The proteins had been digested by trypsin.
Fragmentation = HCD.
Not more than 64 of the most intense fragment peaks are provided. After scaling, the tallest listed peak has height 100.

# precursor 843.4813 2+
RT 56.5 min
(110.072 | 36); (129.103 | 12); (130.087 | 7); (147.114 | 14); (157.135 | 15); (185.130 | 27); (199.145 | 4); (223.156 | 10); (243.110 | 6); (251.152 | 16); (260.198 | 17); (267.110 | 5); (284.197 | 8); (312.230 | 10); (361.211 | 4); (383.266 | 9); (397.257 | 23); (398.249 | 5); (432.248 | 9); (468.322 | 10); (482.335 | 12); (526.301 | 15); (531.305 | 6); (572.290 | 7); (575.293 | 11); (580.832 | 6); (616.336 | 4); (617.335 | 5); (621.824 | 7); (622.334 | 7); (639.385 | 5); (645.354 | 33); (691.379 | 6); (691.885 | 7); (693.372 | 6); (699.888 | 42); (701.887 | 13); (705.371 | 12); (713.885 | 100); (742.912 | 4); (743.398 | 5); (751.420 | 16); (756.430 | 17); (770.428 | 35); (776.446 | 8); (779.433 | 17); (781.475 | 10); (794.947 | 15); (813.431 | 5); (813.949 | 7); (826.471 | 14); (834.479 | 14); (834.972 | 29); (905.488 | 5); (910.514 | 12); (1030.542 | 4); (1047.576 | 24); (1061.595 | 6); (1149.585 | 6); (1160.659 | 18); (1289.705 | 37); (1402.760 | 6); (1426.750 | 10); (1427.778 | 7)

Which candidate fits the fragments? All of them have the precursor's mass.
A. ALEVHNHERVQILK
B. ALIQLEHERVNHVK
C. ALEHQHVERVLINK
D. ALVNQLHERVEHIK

Choose D, ALVNQLHERVEHIK. How many b and y ions match? 7 for A, 4 for B, 4 for C and 23 for D.

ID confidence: 0.99
Annotation:
- y1+, 147.114
- y2+, 260.198
- y3+, 397.257
- y6+, 781.475
- y7+, 910.514
- y8+, 1047.576
- y11+, 1402.760
- y11++, 701.887
- y12++, 751.420
- b2+, 185.130
- b3+, 284.197
- b5+, 526.301
- b6+, 639.385
- b7+, 776.446
- b8+, 905.488
- b9+, 1061.595
- b10+, 1160.659
- b10++, 580.832
- b11+, 1289.705
- b11++, 645.354
- b12+, 1426.750
- b12++, 713.885
- b13++, 770.428
- y1-H2O+, 129.103
- y1-NH3+, 130.087
- y8-NH3+, 1030.542
- y11-NH3++, 693.372
- y12-NH3++, 742.912
- b12-NH3++, 705.371
- a2+, 157.135
- p-H2O++, 834.479
- p-NH3++, 834.972
- internal LH-CO, 223.156
- internal NQ, 243.110
- internal LH, 251.152
- internal HE, 267.110
- imm H, 110.072